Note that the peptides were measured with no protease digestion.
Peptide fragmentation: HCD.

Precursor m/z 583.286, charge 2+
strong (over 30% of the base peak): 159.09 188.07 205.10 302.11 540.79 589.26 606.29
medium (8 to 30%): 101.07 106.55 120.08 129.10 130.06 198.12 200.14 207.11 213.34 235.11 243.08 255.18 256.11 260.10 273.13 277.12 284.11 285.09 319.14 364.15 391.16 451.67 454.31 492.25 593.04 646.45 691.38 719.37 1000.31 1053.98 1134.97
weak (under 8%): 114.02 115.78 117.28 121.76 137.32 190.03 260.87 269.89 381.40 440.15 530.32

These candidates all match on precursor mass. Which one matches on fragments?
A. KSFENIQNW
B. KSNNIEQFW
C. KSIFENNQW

KSFENIQNW, candidate A.

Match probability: 99%
Ion assignments: 205.10 [y1], 319.14 [y2], 492.25 [b4], 606.29 [b5], 719.37 [b6], 302.11 [y2-NH3], 198.12 [b2-H2O], 589.26 [b5-NH3], 691.38 [a6], 364.15 [internal-SFE], 391.16 [internal-FEN], 101.07 [immonium Q], 120.08 [immonium F], 159.09 [immonium W]